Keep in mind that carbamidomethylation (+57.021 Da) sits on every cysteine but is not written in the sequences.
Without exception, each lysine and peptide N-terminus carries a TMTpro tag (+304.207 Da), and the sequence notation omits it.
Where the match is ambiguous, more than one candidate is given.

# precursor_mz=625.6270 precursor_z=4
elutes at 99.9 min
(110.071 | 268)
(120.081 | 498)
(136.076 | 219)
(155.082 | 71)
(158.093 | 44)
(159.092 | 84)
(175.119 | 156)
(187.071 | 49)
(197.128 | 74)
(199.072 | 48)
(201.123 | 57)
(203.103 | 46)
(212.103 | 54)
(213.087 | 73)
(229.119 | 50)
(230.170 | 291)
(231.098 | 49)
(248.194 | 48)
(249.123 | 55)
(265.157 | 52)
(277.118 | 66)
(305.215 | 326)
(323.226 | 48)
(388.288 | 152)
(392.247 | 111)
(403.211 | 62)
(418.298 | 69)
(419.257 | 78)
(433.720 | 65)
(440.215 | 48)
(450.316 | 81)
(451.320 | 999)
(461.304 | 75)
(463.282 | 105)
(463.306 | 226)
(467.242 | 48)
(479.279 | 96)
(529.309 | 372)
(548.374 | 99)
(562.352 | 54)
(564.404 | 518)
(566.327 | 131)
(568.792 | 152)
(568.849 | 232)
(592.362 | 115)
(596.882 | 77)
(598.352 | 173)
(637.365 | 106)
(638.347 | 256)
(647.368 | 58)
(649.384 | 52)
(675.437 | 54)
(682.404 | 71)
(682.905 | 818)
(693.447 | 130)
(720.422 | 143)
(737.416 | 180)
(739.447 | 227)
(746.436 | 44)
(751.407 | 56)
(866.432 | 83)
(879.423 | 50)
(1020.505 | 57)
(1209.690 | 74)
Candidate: TKSPNLDLVETEIK (confident, 99%)
Modified residues: only the fixed ones
Calculated monoisotopic mass: 2498.4777 Da
Error: +0.5 ppm
Bond coverage: 7 of 13
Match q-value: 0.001
Measured neutral mass: 2498.479 Da
Order not shown by the fragments: T1-S3, P4-N5, L6-D7, V9-T11
Annotated peaks: 451.320: y1, 564.404: y2, 693.447: y3, 682.404: y9++, 463.306: b3++, 568.849: b5++, 682.905: b7++, 739.447: b8++, 675.437: y3-H2O, 440.215: internal PNLD, 305.215: tag ion

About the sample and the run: The material is from Homo sapiens. Enzyme: trypsin. Acquired on Orbitrap Exploris 480 with HCD.